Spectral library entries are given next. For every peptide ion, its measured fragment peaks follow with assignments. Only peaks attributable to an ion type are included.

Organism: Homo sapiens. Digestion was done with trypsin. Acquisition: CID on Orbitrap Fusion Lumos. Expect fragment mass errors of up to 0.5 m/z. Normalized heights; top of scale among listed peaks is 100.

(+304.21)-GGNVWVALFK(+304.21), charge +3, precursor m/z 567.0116
409.8 2 b5^2+
450.4 2 b6-H2O^2+
451.4 50 y1
452.4 6 y1 isotope
459.3 14 b6^2+
494.9 50 b7^2+
551.4 100 b8^2+
580.5 3 y2-H2O
581.5 1 y2-H2O isotope
598.5 55 y2
599.4 11 y2 isotope
624.9 51 b9^2+
711.6 8 y3
712.5 3 y3 isotope
782.6 5 y4
783.6 1 y4 isotope
818.5 1 b5
917.6 1 b6
988.6 3 b7
How sure: firm